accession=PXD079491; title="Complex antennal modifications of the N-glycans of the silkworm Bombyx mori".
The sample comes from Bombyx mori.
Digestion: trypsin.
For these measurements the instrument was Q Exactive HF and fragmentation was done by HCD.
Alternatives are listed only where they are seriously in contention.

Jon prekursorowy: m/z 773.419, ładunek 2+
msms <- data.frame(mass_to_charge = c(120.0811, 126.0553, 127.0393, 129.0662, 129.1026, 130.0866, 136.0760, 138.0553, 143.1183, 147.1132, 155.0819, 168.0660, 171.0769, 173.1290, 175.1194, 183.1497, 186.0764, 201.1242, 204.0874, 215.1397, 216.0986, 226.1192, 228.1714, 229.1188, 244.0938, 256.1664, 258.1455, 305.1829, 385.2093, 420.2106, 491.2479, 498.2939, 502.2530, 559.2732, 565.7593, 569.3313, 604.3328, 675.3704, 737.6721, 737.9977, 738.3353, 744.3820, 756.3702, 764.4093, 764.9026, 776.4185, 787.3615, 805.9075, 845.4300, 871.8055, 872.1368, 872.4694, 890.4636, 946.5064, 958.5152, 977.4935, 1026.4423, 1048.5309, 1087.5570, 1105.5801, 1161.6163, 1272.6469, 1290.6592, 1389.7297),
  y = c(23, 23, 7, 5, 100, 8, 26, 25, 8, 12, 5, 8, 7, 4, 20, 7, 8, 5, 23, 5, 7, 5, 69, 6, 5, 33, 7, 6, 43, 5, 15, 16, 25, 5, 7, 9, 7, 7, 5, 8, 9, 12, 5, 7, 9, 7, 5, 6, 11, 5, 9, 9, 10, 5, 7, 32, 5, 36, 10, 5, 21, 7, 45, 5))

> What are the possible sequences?
[+57.0215]-VVELASNTAIADSAK
Estimated confidence: 85%
Not ruled out: n/a

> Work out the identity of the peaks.
a1 = 129.1026 | y1-NH3 = 130.0866 | y1 = 147.1132 | y2-NH3 = 201.1242 | internal NT = 216.0986 | a2 = 228.1714 | internal VE = 229.1188 | b2 = 256.1664 | y3 = 305.1829 | b3 = 385.2093 | y4 = 420.2106 | y5 = 491.2479 | b4 = 498.2939 | b5 = 569.3313 | y6 = 604.3328 | y7 = 675.3704 | p-H2O 2+ = 764.4093 | p-NH3 2+ = 764.9026 | y8 = 776.4185 | y9 = 890.4636 | y10 = 977.4935 | y11 = 1048.5309 | y12 = 1161.6163 | y13-H2O = 1272.6469 | y13 = 1290.6592 | y14 = 1389.7297